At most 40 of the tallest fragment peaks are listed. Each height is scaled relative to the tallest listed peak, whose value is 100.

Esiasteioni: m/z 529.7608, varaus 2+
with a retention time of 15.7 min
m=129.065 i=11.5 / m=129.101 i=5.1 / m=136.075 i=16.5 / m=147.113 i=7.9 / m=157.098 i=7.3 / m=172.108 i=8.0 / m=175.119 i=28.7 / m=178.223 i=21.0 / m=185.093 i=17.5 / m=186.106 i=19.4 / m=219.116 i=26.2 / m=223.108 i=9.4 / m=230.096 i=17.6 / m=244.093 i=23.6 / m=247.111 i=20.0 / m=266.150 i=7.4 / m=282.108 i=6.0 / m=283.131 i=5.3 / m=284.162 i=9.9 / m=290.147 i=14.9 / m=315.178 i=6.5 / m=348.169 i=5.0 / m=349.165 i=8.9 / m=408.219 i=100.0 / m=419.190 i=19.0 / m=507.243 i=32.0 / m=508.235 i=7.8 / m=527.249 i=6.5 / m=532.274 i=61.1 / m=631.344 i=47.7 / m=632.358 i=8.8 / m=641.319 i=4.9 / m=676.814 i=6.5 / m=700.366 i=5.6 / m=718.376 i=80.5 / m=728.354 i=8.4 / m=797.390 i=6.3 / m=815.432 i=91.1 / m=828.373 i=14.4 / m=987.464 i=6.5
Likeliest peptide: AGDPSVLEDR
Match confidence: firm
Next best: n/a
Mods: none
Formula: C43H71N13O18
Error: +2.9 ppm
Intensity explained: 67%
Bonds covered: 9 of 9
Specificity: one end was not made by the enzyme
Residues the ladder does not order: none
Peak assignments:
408.219,y7++
815.432,y7
718.376,y6
532.274,y4
631.344,y5
175.119,y1
244.093,b3
419.190,y3
185.093,int PS
290.147,y2
129.065,b2
284.162,int PSV
266.150,int PSV-H2O
157.098,int PS-CO
527.249,b6
987.464,y9
700.366,y6-H2O
641.319,int PSVLED

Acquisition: Origin (species): Pyropia haitanensis. Freeze-dried thalli lysed in SDT buffer, acetone-precipitated, trypsin-digested, desalted; peptides fractionated and analysed by nano-LC (Easy-nLC 1200, PepMap C18) MS/MS on an Orbitrap Fusion Lumos; label-free quantification. Sample details: material: thalli; treatment: hydrated (control). The proteins had been digested by trypsin. Instrument: Orbitrap Fusion Lumos (fragmentation by HCD).